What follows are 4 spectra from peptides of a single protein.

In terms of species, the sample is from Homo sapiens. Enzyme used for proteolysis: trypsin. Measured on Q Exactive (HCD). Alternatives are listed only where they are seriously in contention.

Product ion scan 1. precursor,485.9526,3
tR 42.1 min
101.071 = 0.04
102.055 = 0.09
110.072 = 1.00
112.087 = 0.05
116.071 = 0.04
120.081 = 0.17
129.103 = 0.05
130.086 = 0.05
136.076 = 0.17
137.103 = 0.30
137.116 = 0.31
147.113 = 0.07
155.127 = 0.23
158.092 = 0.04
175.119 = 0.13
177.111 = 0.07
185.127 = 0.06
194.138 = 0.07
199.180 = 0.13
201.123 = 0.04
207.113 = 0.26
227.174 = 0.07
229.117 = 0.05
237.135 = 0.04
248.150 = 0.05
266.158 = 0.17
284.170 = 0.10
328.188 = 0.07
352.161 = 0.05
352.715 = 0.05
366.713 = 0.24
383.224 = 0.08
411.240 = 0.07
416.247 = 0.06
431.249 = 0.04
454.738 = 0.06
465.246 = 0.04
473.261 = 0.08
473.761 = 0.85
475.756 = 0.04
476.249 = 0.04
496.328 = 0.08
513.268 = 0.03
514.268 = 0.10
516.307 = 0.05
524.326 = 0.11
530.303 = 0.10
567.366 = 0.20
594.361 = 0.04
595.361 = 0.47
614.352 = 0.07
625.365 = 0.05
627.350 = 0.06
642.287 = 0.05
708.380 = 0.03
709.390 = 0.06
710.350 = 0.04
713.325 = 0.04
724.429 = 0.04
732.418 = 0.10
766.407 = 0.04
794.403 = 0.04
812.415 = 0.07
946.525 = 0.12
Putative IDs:
1) R[+10.0083]MLLAHVDLIEK[+8.0142] (0.99)
Peak labels:
101.071 = 0.04 <?>
102.055 = 0.09 <immonium E>
110.072 = 1.00 <immonium H>
112.087 = 0.05 <?>
116.071 = 0.04 <?>
120.081 = 0.17 <?>
129.103 = 0.05 <?>
130.086 = 0.05 <?>
136.076 = 0.17 <?>
137.103 = 0.30 <?>
137.116 = 0.31 <y1-H2O>
147.113 = 0.07 <?>
155.127 = 0.23 <y1>
158.092 = 0.04 <?>
175.119 = 0.13 <?>
177.111 = 0.07 <?>
185.127 = 0.06 <internal LA>
194.138 = 0.07 <?>
199.180 = 0.13 <internal LL-CO>
201.123 = 0.04 <internal DL-CO>
207.113 = 0.26 <?>
227.174 = 0.07 <internal LL>
229.117 = 0.05 <internal DL>
237.135 = 0.04 <internal HV>
248.150 = 0.05 <?>
266.158 = 0.17 <y2-H2O>
284.170 = 0.10 <y2>
328.188 = 0.07 <internal VDL>
352.161 = 0.05 <internal HVD>
352.715 = 0.05 <?>
366.713 = 0.24 <b6++>
383.224 = 0.08 <?>
411.240 = 0.07 <b3>
416.247 = 0.06 <b7++>
431.249 = 0.04 <y7++>
454.738 = 0.06 <?>
465.246 = 0.04 <b8-NH3++>
473.261 = 0.08 <?>
473.761 = 0.85 <b8++>
475.756 = 0.04 <?>
476.249 = 0.04 <?>
496.328 = 0.08 <a4>
513.268 = 0.03 <?>
514.268 = 0.10 <?>
516.307 = 0.05 <?>
524.326 = 0.11 <b4>
530.303 = 0.10 <b9++>
567.366 = 0.20 <a5>
594.361 = 0.04 <?>
595.361 = 0.47 <b5>
614.352 = 0.07 <?>
625.365 = 0.05 <y5>
627.350 = 0.06 <?>
642.287 = 0.05 <?>
708.380 = 0.03 <?>
709.390 = 0.06 <?>
710.350 = 0.04 <?>
713.325 = 0.04 <?>
724.429 = 0.04 <y6>
732.418 = 0.10 <b6>
766.407 = 0.04 <?>
794.403 = 0.04 <?>
812.415 = 0.07 <?>
946.525 = 0.12 <b8>

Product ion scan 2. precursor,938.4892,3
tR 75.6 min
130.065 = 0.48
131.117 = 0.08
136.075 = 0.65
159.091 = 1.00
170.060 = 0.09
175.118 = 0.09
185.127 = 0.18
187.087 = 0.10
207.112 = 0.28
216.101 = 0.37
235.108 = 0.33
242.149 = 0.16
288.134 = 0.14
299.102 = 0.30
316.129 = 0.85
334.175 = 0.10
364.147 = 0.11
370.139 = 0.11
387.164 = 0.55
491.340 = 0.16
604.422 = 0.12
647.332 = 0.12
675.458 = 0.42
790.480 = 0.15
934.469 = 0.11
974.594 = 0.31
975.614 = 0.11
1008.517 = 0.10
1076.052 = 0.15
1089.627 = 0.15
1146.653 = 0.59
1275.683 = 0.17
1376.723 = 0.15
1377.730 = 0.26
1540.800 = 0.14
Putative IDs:
1) WEAYLGLLQAEYTEGDALDALGLK[+8.0142]R[+10.0083] (0.99)
Peak labels:
130.065 = 0.48 <?>
131.117 = 0.08 <?>
136.075 = 0.65 <immonium Y>
159.091 = 1.00 <immonium W>
170.060 = 0.09 <?>
175.118 = 0.09 <?>
185.127 = 0.18 <y1>
187.087 = 0.10 <?>
207.112 = 0.28 <internal AY-CO>
216.101 = 0.37 <?>
235.108 = 0.33 <internal AY>
242.149 = 0.16 <internal LQ>
288.134 = 0.14 <a2>
299.102 = 0.30 <?>
316.129 = 0.85 <b2>
334.175 = 0.10 <internal YLG>
364.147 = 0.11 <internal EAY>
370.139 = 0.11 <?>
387.164 = 0.55 <b3>
491.340 = 0.16 <y4>
604.422 = 0.12 <y5>
647.332 = 0.12 <?>
675.458 = 0.42 <y6>
790.480 = 0.15 <y7>
934.469 = 0.11 <y17++>
974.594 = 0.31 <y9>
975.614 = 0.11 <?>
1008.517 = 0.10 <?>
1076.052 = 0.15 <y20++>
1089.627 = 0.15 <y10>
1146.653 = 0.59 <y11>
1275.683 = 0.17 <y12>
1376.723 = 0.15 <y13>
1377.730 = 0.26 <?>
1540.800 = 0.14 <?>

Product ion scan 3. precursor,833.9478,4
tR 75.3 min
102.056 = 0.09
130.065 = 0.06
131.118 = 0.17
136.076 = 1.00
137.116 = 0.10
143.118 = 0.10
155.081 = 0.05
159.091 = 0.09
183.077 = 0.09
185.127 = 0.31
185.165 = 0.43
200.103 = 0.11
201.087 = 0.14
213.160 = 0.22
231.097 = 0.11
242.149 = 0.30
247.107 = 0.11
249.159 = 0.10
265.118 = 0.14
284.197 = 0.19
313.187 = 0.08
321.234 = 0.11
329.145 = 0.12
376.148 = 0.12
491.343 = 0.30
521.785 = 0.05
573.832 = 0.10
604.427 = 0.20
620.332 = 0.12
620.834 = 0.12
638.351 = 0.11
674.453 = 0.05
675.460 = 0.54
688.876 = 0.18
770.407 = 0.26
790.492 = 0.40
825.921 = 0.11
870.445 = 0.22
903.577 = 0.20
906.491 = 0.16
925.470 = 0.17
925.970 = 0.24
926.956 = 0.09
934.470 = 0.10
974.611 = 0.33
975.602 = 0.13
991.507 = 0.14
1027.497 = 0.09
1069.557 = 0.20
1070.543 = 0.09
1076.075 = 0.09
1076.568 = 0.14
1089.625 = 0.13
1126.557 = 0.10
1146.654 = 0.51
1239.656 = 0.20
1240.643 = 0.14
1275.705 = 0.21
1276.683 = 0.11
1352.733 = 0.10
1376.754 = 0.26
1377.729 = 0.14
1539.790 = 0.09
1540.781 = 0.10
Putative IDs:
1) IVGNK[+8.0142]WEAYLGLLQAEYTEGDALDALGLK[+8.0142]R[+10.0083] (0.99)
Peak labels:
102.056 = 0.09 <immonium E>
130.065 = 0.06 <?>
131.118 = 0.17 <?>
136.076 = 1.00 <immonium Y>
137.116 = 0.10 <?>
143.118 = 0.10 <?>
155.081 = 0.05 <?>
159.091 = 0.09 <immonium W>
183.077 = 0.09 <internal EA-H2O>
185.127 = 0.31 <y1>
185.165 = 0.43 <a2>
200.103 = 0.11 <internal QA>
201.087 = 0.14 <internal EA>
213.160 = 0.22 <b2>
231.097 = 0.11 <internal TE>
242.149 = 0.30 <internal LQ>
247.107 = 0.11 <internal YT-H2O>
249.159 = 0.10 <?>
265.118 = 0.14 <internal YT>
284.197 = 0.19 <internal LGL>
313.187 = 0.08 <internal LQA>
321.234 = 0.11 <y2>
329.145 = 0.12 <internal QAE>
376.148 = 0.12 <?>
491.343 = 0.30 <y4>
521.785 = 0.05 <?>
573.832 = 0.10 <y11++>
604.427 = 0.20 <y5>
620.332 = 0.12 <b11++>
620.834 = 0.12 <b11++ isotope>
638.351 = 0.11 <y12++>
674.453 = 0.05 <?>
675.460 = 0.54 <y6>
688.876 = 0.18 <y13++>
770.407 = 0.26 <y14++>
790.492 = 0.40 <y7>
825.921 = 0.11 <y15-H2O++>
870.445 = 0.22 <y16++>
903.577 = 0.20 <y8>
906.491 = 0.16 <b8>
925.470 = 0.17 <y17-H2O++>
925.970 = 0.24 <y17-NH3++>
926.956 = 0.09 <?>
934.470 = 0.10 <y17++>
974.611 = 0.33 <y9>
975.602 = 0.13 <?>
991.507 = 0.14 <?>
1027.497 = 0.09 <?>
1069.557 = 0.20 <b9>
1070.543 = 0.09 <?>
1076.075 = 0.09 <y20++>
1076.568 = 0.14 <y20++ isotope>
1089.625 = 0.13 <y10>
1126.557 = 0.10 <?>
1146.654 = 0.51 <y11>
1239.656 = 0.20 <b11>
1240.643 = 0.14 <y23-H2O++>
1275.705 = 0.21 <y12>
1276.683 = 0.11 <?>
1352.733 = 0.10 <b12>
1376.754 = 0.26 <y13>
1377.729 = 0.14 <?>
1539.790 = 0.09 <y14>
1540.781 = 0.10 <y14 isotope>

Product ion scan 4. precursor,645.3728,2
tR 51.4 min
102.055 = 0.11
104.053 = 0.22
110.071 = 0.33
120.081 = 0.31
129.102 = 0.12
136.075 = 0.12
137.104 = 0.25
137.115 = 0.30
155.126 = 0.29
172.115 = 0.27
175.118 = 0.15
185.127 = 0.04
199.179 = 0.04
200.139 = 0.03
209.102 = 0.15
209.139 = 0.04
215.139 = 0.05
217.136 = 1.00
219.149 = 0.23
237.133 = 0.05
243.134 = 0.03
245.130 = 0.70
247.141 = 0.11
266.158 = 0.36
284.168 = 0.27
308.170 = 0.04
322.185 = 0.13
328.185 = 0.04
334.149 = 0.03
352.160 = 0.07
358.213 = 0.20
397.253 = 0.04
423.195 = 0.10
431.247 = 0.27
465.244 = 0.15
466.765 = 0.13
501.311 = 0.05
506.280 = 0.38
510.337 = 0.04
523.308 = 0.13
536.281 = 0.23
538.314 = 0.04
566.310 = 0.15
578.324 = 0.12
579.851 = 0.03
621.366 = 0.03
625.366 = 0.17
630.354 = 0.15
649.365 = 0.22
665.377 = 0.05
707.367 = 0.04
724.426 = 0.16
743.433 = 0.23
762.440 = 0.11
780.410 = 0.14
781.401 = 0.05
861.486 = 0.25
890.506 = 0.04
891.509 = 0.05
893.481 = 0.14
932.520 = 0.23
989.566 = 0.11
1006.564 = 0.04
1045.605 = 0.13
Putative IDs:
1) MLLAHVDLIEK[+8.0142] (0.99)
Peak labels:
102.055 = 0.11 <immonium E>
104.053 = 0.22 <immonium M>
110.071 = 0.33 <immonium H>
120.081 = 0.31 <?>
129.102 = 0.12 <?>
136.075 = 0.12 <?>
137.104 = 0.25 <?>
137.115 = 0.30 <y1-H2O>
155.126 = 0.29 <y1>
172.115 = 0.27 <?>
175.118 = 0.15 <?>
185.127 = 0.04 <internal LA>
199.179 = 0.04 <?>
200.139 = 0.03 <?>
209.102 = 0.15 <internal AH>
209.139 = 0.04 <internal HV-CO>
215.139 = 0.05 <internal IE-CO>
217.136 = 1.00 <a2>
219.149 = 0.23 <?>
237.133 = 0.05 <internal HV>
243.134 = 0.03 <internal IE>
245.130 = 0.70 <b2>
247.141 = 0.11 <?>
266.158 = 0.36 <y2-H2O>
284.168 = 0.27 <y2>
308.170 = 0.04 <internal AHV>
322.185 = 0.13 <internal LAH>
328.185 = 0.04 <internal VDL>
334.149 = 0.03 <?>
352.160 = 0.07 <internal HVD>
358.213 = 0.20 <b3>
397.253 = 0.04 <y3>
423.195 = 0.10 <internal AHVD>
431.247 = 0.27 <y7++>
465.244 = 0.15 <internal HVDL>
466.765 = 0.13 <y8++>
501.311 = 0.05 <?>
506.280 = 0.38 <?>
510.337 = 0.04 <y4>
523.308 = 0.13 <y9++>
536.281 = 0.23 <?>
538.314 = 0.04 <a5>
566.310 = 0.15 <b5>
578.324 = 0.12 <?>
579.851 = 0.03 <y10++>
621.366 = 0.03 <?>
625.366 = 0.17 <y5>
630.354 = 0.15 <?>
649.365 = 0.22 <?>
665.377 = 0.05 <b6>
707.367 = 0.04 <?>
724.426 = 0.16 <y6>
743.433 = 0.23 <?>
762.440 = 0.11 <?>
780.410 = 0.14 <b7>
781.401 = 0.05 <?>
861.486 = 0.25 <y7>
890.506 = 0.04 <?>
891.509 = 0.05 <?>
893.481 = 0.14 <b8>
932.520 = 0.23 <y8>
989.566 = 0.11 <?>
1006.564 = 0.04 <b9>
1045.605 = 0.13 <y9>

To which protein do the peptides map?
DNA-directed RNA polymerases I, II, and III subunit RPABC5 (POLR2L, P62875).

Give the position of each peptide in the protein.
IVGNKWEAYLGLLQAEYTEGDALDALGLKR (13-42), WEAYLGLLQAEYTEGDALDALGLKR (18-42), RMLLAHVDLIEK (47-58), MLLAHVDLIEK (48-58).

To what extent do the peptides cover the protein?
42 out of 67 residues (63%).